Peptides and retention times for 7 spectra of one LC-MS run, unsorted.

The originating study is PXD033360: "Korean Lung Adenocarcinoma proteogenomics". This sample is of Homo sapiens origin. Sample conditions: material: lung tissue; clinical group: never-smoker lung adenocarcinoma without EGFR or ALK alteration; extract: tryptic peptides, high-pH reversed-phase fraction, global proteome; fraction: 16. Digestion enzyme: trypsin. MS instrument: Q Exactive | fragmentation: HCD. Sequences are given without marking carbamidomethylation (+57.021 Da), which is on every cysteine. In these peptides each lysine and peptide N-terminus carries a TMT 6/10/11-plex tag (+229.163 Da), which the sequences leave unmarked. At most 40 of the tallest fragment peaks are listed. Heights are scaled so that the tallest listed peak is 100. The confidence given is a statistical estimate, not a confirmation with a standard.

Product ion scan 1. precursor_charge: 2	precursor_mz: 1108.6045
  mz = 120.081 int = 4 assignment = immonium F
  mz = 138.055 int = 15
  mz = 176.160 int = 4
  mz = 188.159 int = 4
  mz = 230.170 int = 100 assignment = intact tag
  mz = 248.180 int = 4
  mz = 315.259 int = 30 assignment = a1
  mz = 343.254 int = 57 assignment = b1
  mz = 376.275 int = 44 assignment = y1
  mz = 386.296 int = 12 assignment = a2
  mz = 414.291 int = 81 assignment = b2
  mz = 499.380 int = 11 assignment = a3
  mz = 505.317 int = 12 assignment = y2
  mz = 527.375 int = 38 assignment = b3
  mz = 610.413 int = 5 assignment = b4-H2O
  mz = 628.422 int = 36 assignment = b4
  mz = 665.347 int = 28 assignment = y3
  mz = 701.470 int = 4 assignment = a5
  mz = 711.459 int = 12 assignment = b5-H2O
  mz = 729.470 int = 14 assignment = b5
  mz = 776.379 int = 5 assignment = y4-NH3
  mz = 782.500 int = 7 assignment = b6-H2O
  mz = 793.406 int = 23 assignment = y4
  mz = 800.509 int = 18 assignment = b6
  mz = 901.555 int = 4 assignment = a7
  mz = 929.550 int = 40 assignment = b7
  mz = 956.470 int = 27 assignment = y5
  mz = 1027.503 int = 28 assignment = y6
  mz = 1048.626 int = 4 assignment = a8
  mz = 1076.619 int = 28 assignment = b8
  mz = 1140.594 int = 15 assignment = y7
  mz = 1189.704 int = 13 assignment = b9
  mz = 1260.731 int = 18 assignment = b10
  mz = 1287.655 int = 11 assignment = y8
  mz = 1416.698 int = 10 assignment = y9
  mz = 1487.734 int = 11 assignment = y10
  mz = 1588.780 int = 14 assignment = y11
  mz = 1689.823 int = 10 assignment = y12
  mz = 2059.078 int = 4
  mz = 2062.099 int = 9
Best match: LALTTAEFLAYQCEK
Probability correct: 0.99
RT (min): 169.9

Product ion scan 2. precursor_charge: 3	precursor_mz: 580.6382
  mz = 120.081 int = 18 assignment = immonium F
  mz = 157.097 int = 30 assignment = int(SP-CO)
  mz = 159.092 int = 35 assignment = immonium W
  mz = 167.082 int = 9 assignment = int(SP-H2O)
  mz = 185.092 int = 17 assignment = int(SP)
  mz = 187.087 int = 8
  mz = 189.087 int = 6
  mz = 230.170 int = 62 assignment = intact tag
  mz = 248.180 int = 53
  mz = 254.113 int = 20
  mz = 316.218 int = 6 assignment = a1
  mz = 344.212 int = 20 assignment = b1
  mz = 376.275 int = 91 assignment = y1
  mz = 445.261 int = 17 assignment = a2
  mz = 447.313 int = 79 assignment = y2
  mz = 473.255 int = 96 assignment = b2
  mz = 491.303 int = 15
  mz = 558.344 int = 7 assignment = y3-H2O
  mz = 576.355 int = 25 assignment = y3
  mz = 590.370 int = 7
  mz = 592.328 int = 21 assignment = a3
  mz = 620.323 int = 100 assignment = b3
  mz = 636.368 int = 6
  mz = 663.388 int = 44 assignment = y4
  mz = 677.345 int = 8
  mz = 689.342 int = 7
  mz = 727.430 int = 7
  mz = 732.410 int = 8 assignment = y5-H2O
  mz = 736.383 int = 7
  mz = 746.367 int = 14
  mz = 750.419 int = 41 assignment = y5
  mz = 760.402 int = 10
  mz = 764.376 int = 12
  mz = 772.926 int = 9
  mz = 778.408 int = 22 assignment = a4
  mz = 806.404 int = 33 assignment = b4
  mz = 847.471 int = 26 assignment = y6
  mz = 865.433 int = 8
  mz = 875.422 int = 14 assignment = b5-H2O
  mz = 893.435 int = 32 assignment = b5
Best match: NEFWSPSSEAK
Probability correct: 0.99
RT (min): 140.1

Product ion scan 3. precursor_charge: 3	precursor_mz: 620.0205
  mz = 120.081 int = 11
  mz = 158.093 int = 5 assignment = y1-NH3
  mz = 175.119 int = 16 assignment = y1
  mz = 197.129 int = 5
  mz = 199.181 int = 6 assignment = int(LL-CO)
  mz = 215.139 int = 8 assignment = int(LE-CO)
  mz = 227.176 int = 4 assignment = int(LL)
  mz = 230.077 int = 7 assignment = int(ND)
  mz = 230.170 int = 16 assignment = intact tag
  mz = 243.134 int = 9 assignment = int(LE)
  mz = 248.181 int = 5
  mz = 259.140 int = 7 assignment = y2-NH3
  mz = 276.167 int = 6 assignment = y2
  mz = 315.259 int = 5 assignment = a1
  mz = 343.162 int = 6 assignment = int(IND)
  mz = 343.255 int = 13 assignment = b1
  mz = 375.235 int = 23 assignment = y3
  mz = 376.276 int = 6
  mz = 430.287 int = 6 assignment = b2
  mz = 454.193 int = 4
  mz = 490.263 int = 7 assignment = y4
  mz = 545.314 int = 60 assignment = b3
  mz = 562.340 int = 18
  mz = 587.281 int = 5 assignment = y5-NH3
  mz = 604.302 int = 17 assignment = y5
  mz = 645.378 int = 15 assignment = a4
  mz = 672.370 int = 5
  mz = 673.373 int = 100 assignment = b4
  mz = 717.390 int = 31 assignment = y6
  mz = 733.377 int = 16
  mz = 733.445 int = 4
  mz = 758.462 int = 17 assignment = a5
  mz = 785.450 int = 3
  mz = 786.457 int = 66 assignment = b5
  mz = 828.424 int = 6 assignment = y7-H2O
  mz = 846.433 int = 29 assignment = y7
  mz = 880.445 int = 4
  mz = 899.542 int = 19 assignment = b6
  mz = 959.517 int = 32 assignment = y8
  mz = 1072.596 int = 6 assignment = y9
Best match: ISDQLLLEINDVTR
Probability correct: 0.99
RT (min): 172.2

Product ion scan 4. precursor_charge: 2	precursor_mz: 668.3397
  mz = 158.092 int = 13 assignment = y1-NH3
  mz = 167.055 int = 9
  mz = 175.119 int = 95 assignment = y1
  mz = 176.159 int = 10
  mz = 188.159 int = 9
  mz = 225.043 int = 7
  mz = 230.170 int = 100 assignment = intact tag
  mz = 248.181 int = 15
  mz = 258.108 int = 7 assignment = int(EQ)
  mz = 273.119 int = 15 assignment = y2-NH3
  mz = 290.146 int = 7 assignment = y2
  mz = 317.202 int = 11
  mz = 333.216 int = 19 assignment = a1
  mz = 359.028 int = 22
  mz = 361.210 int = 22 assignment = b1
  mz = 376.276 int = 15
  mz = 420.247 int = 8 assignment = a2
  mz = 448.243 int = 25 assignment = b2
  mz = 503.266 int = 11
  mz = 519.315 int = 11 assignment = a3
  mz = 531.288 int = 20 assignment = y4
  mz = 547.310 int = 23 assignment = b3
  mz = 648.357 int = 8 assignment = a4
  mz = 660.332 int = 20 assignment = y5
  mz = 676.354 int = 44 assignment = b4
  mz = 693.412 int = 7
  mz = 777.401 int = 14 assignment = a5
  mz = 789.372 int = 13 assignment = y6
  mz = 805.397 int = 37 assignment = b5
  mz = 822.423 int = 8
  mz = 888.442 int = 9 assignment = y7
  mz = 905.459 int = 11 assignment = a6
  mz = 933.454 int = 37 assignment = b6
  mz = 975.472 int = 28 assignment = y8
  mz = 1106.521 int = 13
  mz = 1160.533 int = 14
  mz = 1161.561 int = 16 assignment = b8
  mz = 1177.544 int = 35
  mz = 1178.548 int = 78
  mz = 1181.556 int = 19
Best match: MSVEEQIDR
Probability correct: 0.99
RT (min): 116.4

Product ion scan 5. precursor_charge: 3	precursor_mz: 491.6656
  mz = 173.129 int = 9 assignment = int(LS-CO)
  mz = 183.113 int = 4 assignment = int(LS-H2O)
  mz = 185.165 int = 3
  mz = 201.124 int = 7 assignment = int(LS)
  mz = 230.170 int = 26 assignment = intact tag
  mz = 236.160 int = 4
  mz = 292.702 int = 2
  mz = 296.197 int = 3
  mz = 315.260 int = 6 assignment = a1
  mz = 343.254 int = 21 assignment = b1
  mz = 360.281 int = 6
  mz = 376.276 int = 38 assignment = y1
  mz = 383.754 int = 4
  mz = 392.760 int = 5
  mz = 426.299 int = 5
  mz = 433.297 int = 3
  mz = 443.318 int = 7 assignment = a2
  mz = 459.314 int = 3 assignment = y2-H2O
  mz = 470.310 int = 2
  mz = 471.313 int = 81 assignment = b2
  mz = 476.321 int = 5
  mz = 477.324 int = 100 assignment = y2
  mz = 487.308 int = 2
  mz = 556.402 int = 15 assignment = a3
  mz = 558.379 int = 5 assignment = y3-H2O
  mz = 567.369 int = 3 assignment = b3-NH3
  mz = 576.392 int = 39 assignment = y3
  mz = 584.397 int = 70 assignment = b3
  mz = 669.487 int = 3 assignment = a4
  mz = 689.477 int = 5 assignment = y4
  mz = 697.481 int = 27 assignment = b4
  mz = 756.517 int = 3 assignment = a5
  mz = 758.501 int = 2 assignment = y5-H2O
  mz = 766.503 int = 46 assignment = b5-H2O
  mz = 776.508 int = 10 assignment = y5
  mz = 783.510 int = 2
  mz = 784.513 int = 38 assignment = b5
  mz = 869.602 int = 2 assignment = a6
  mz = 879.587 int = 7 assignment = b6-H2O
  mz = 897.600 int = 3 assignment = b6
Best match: LQLLSLVTK
Probability correct: 0.99
RT (min): 171.9

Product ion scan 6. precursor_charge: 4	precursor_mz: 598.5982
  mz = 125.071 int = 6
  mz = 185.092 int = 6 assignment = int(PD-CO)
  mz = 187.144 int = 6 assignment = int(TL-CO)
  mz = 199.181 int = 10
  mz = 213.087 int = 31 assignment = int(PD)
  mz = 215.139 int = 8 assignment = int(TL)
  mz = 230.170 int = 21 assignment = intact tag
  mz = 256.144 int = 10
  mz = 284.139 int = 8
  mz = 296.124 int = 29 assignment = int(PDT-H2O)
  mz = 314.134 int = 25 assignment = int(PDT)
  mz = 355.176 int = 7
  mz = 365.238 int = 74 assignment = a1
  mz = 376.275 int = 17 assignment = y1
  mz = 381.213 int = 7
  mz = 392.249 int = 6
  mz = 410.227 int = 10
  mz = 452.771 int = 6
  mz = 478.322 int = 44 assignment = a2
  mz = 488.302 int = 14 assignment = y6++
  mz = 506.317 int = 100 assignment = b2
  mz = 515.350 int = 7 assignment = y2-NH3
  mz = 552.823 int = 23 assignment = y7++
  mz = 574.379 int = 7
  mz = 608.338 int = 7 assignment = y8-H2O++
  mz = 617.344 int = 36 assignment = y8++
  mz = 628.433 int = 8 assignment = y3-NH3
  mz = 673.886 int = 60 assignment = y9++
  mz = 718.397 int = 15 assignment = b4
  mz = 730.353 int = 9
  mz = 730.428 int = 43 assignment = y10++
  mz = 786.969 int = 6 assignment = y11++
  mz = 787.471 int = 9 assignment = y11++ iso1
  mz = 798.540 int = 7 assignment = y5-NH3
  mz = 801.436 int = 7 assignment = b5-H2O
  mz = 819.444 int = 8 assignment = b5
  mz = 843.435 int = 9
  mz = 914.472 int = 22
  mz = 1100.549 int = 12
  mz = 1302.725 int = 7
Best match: YLPDTLLLEECGLLRK
Probability correct: 0.99
RT (min): 156.3

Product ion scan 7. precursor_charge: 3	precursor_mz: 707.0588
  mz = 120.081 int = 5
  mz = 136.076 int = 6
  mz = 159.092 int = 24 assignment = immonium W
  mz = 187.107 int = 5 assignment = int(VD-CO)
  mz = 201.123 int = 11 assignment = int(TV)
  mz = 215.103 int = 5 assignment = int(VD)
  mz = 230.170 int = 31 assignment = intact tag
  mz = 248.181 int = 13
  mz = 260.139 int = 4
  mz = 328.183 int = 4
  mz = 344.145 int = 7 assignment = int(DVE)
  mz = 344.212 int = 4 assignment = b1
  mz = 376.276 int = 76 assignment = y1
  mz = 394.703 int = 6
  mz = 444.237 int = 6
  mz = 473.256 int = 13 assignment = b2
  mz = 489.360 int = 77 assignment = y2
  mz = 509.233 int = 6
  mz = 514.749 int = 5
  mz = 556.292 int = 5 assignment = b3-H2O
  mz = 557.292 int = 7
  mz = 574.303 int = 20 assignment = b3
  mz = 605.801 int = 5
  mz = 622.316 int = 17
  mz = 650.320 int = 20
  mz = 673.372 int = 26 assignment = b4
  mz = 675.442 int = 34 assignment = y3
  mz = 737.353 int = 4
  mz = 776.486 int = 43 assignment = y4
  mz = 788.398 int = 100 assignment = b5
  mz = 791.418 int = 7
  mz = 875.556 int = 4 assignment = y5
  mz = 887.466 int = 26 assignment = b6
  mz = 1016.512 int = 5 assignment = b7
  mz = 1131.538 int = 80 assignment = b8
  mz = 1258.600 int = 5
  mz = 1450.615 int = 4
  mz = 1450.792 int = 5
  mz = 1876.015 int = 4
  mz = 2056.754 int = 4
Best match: NETVDVEDIVTWLK
Probability correct: 0.99
RT (min): 178.8